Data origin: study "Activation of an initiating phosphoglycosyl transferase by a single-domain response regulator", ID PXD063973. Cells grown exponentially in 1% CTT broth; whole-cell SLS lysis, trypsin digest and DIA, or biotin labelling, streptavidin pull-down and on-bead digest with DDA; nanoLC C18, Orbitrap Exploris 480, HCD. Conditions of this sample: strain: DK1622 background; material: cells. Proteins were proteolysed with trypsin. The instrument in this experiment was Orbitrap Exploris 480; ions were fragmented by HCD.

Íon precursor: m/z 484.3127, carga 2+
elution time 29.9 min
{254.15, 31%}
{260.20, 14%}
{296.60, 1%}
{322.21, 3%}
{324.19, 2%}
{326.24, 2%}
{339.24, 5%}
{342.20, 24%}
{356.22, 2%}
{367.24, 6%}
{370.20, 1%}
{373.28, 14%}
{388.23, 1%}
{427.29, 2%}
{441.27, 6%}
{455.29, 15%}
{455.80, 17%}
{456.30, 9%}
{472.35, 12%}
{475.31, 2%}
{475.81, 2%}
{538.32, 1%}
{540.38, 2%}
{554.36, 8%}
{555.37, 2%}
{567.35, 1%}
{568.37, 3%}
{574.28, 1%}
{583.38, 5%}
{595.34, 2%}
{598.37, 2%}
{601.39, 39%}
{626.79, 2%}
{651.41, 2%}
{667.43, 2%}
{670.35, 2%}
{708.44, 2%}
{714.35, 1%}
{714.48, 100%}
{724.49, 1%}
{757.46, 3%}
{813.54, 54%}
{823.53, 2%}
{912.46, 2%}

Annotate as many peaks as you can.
[(260.20, "y2 +LK"), (373.28, "y3 +L"), (472.35, "y4 +V"), (601.39, "y5 +E"), (714.48, "y6 +I"), (813.54, "y7 +V"), (455.80, "y8++ +P"), (254.15, "b3 +GPV"), (367.24, "b4 +I"), (595.34, "b6 +EV"), (708.44, "b7 +L"), (583.38, "y5-H2O"), (339.24, "a4"), (567.35, "a6"), (475.31, "prec-H2O++"), (324.19, "int. VIE-H2O"), (326.24, "int. VLL"), (342.20, "int. VIE"), (441.27, "int. VIEV"), (455.29, "int. IEVL"), (651.41, "int. PVIEVL")]

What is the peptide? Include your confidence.
GPVIEVLLK (0.99)

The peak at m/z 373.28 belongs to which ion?
m/z 373.28 is labelled y3, which refers to the last 3 residues (LLK), charge 1+.

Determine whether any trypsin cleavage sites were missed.
There are none.